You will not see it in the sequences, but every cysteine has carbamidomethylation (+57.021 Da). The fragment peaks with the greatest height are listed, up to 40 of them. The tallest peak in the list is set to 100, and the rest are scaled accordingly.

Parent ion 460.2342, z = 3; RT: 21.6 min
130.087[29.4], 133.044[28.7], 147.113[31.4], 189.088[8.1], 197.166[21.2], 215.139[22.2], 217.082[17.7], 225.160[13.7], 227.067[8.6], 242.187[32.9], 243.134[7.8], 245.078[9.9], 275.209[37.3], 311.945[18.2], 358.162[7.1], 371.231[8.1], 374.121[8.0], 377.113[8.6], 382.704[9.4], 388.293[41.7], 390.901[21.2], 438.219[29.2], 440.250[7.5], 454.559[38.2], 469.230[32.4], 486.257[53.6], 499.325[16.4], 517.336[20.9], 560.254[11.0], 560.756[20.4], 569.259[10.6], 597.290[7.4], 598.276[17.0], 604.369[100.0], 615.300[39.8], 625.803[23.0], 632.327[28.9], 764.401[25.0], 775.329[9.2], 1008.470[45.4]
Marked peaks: 147.113 -> y1, 275.209 -> y2, 388.293 -> y3, 517.336 -> y4, 604.369 -> y5, 764.401 -> y6, 382.704 -> y6++, 1008.470 -> y8, 569.259 -> y9++, 625.803 -> y10++, 242.187 -> b2, 371.231 -> b3, 486.257 -> b4, 615.300 -> b5, 775.329 -> b6, 130.087 -> y1-NH3, 499.325 -> y4-H2O, 438.219 -> y7-H2O++, 560.254 -> y9-H2O++, 225.160 -> b2-NH3, 469.230 -> b4-NH3, 597.290 -> b5-H2O, 598.276 -> b5-NH3, 454.559 -> precursor-NH3+++, 189.088 -> int(SE-CO), 215.139 -> int(LE-CO), 217.082 -> int(SE), 227.067 -> int(ED-H2O), 243.134 -> int(LE), 245.078 -> int(ED), 358.162 -> int(LED), 374.121 -> int(EDE), 377.113 -> int(ECS), 133.044 -> Imm-C(cam)
Likeliest peptide: KLEDECSELKK
Estimated probability: 99%
Modifications: only the fixed ones
Molecular formula: C57H99N15O22S
Mass error: -0.2 ppm
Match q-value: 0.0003
Measured neutral mass: 1377.681 Da

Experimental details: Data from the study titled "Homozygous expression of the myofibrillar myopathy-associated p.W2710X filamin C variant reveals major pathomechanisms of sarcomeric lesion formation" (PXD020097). The biological source of the sample is Mus musculus. The study examines homozygous knock-in mice carrying the myofibrillar myopathy-associated filamin C p.W2711X truncation to uncover mechanisms of sarcomeric lesion formation. Type I and type II fibers were laser-microdissected from soleus muscle of homozygous and wild-type mice and compared by label-free spectral-counting proteomics. Sample conditions: material: soleus muscle fiber sarcoplasm, laser-microdissected; extract: tryptic digest. Peptides were produced with trypsin as the protease. Acquisition instrument: Q Exactive.